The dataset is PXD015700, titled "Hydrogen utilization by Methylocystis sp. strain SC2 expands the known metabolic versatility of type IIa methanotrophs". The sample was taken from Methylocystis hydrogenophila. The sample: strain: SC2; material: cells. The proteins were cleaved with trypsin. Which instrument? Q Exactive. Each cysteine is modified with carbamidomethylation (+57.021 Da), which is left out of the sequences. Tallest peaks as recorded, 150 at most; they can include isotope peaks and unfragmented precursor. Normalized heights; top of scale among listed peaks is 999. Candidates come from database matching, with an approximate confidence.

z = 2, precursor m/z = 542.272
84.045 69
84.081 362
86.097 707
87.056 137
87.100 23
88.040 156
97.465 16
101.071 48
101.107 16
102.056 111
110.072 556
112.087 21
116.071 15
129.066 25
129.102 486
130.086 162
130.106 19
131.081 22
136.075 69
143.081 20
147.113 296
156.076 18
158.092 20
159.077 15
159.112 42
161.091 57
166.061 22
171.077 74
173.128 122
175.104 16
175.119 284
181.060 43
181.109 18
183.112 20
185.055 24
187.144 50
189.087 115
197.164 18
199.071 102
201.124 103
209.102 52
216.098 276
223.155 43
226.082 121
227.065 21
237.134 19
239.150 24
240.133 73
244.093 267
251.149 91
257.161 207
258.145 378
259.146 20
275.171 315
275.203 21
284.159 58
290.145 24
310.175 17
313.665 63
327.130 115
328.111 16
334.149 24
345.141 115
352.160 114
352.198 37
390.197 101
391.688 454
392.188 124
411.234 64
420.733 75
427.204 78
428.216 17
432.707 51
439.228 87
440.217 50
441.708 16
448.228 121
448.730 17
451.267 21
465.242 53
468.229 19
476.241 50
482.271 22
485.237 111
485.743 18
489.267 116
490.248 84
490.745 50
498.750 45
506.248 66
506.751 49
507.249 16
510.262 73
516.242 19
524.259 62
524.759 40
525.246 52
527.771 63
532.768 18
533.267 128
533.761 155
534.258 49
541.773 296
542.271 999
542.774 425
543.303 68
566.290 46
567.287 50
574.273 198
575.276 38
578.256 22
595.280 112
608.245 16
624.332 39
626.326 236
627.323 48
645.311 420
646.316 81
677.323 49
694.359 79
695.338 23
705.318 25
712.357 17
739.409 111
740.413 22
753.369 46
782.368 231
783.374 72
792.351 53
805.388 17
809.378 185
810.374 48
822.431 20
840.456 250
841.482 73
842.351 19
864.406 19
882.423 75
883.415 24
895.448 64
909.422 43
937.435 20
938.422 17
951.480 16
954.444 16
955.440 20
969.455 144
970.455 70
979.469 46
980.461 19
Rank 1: STLHAFHDR [secure]
Calculated mass: 1082.5257 Da; Explained intensity: 42%; Cleavages seen: 8 of 8; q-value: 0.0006; Neutral mass: 1082.529 Da; Residues whose order the peaks leave open: none
Peak assignments:
86.097  imm. L/I
87.100  imm. L/I iso1
88.040  imm. D
110.072  imm. H
112.087  imm. R-NH3
158.092  y1-NH3
161.091  a2
171.077  b2-H2O
175.119  y1
189.087  b2
284.159  b3-H2O
290.145  y2
352.198  int TLH
391.688  y6++
392.188  y6++ iso1
411.234  a4
427.204  y3
439.228  b4
448.228  y7++
448.730  y7++ iso1
482.271  a5
498.750  y8++
510.262  b5
533.267  precursor-H2O++
533.761  precursor-NH3++
534.258  precursor-NH3++ iso1
542.271  precursor++
542.774  precursor++ iso1
574.273  y4
575.276  y4 iso1
645.311  y5
646.316  y5 iso1
782.368  y6
783.374  y6 iso1
895.448  y7
909.422  b8
979.469  y8-NH3